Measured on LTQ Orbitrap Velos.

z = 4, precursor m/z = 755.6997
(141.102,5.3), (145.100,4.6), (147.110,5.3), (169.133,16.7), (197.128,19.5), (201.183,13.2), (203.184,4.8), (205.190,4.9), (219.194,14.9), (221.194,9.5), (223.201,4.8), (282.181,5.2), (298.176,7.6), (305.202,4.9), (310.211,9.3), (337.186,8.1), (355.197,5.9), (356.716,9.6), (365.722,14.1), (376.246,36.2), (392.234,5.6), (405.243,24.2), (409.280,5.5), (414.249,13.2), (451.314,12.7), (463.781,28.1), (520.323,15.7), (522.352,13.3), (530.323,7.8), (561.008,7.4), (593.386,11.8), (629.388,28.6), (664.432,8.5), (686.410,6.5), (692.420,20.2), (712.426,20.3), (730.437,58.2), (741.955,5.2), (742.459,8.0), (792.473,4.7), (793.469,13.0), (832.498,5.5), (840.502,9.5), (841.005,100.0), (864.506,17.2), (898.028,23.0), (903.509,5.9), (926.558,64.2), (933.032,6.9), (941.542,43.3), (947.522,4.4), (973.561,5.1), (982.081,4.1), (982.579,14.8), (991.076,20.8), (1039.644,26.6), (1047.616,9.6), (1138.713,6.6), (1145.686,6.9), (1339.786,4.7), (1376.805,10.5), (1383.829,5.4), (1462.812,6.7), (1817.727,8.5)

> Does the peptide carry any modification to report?
Yes (an iTRAQ 8-plex tag on the N-terminus, an iTRAQ 8-plex tag on K16 and an iTRAQ 8-plex tag on K22).

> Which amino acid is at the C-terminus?
Lysine (K).

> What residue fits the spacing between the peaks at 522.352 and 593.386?
They sit 71.034 apart, and that matches alanine (A) (residue mass 71.037).

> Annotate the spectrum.
451.31,y1 +K[iTRAQ8plex]
522.35,y2 +A
593.39,y3 +A
664.43,y4 +A
793.47,y5 +E
864.51,y6 +A
1383.83,y8 +SK[iTRAQ8plex]
692.42,y8^2
741.96,y9^2 +V
792.47,y10^2 +T
841.01,y11^2 +P
561.01,y11^3
898.03,y12^2 +N
941.54,y13^2 +S
991.08,y14^2 +V
1047.62,y15^2 +I
1145.69,y17^2 +PV
376.25,b1 +[iTRAQ8plex]-A
530.32,b3 +PG
629.39,b4 +V
730.44,b5 +T
926.56,b7 +PV
1039.64,b8 +I
1138.71,b9 +V
1339.79,b11 +SN
832.50,y11-NH3^2
933.03,y13-NH3^2
982.08,y14-H2O^2
982.58,y14-NH3^2
712.43,b5-H2O
169.13,int PV-CO
197.13,int PV
298.18,int VTP
310.21,int PVI
355.20,int PGVT
409.28,int PVIV
742.46,y9^2+i

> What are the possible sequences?
- [iTRAQ8plex]-APGVTPVIVSNPTVSK[iTRAQ8plex]AEAAAK[iTRAQ8plex] [almost certain]

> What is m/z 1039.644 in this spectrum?
m/z 1039.644 corresponds to b8, i.e. the first 8 residues (APGVTPVI), charge 1+.